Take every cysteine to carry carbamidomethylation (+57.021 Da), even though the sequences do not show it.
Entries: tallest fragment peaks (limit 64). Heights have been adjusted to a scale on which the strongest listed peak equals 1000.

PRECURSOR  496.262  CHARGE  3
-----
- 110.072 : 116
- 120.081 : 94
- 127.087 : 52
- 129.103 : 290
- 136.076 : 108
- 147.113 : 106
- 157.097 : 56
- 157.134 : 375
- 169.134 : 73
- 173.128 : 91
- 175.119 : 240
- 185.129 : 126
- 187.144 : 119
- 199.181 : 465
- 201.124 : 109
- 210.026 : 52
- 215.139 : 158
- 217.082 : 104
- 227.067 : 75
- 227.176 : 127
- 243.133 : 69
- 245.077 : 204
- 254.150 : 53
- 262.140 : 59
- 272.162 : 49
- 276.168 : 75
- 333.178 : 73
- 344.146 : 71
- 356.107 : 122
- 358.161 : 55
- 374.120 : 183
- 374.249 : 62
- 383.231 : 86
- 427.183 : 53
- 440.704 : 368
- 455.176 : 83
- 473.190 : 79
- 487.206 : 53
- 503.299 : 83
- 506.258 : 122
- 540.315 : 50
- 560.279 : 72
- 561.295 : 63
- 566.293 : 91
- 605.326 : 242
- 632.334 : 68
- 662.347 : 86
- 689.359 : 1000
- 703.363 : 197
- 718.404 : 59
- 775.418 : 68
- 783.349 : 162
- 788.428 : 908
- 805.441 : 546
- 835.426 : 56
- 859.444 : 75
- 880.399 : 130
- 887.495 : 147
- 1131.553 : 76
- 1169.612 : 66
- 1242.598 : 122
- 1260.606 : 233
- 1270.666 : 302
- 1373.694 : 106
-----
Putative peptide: ILEDEVVGEEAKR, probability 99%
PTMs: none
Molecular formula: C63H107N17O24
Theoretical neutral mass: 1485.7675 Da
Cleavages seen: 10 of 12
Fragment assignments: 175.119 [y1] | 199.181 [a2] | 227.176 [b2] | 344.146 [int DEV] | 356.107 [int EDE-H2O] | 358.161 [int LED] | 374.120 [int EDE] | 374.249 [y3] | 473.190 [int EDEV] | 487.206 [int LEDE] | 503.299 [y4] | 566.293 [y10²⁺] | 632.334 [y5] | 689.359 [y6] | 788.428 [y7] | 887.495 [y8] | 1131.553 [y10] | 1242.598 [y11-H2O] | 1260.606 [y11] | 1373.694 [y12]

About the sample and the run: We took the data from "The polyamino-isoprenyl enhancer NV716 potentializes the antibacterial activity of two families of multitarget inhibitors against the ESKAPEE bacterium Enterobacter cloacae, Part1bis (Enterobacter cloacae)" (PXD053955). The sample derives from Enterobacter cloacae. Protease used: trypsin. Run on Q Exactive Plus. Fragment peaks have been charge-reduced to 1+ wherever their charge could be determined.